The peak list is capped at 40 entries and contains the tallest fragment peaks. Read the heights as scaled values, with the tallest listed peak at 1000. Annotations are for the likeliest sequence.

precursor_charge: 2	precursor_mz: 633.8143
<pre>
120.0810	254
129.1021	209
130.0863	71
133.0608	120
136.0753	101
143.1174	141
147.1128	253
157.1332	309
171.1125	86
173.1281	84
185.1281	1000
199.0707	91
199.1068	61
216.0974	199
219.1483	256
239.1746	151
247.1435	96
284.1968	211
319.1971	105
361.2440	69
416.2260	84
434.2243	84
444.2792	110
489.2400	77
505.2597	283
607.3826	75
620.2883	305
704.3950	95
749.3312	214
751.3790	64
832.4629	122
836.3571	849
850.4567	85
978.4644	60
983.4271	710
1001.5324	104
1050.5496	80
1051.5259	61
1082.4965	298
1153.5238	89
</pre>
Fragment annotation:
120.0810	immonium F
129.1021	y1-H2O
130.0863	y1-NH3
143.1174	int AV-CO
147.1128	y1
157.1332	a2
171.1125	int AV
185.1281	b2
219.1483	int VF-CO
247.1435	int VF
284.1968	b3
319.1971	y3
434.2243	y4
505.2597	y5
620.2883	y6
749.3312	y7
836.3571	y8
983.4271	y9
1082.4965	y10
1153.5238	y11
Top candidate: IAVFSEN(deam)ADTAK (99%)
Modifications: deamidation on N7; Chemical formula: C55H87N13O21; Calculated monoisotopic mass: 1265.6139 Da; Precursor error: +0.1 ppm; Share of listed intensity explained: 75%; Bonds covered: 10 of 11; Residues whose order the peaks leave open: T10-A11

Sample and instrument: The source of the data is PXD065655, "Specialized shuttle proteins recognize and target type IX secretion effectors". Material from Flavobacterium johnsoniae was analysed. Enzyme used for proteolysis: trypsin. Instrument used: Q Exactive Plus. Peaks come from MaxQuant's processed lists, in which most multiply charged fragments are given as 1+.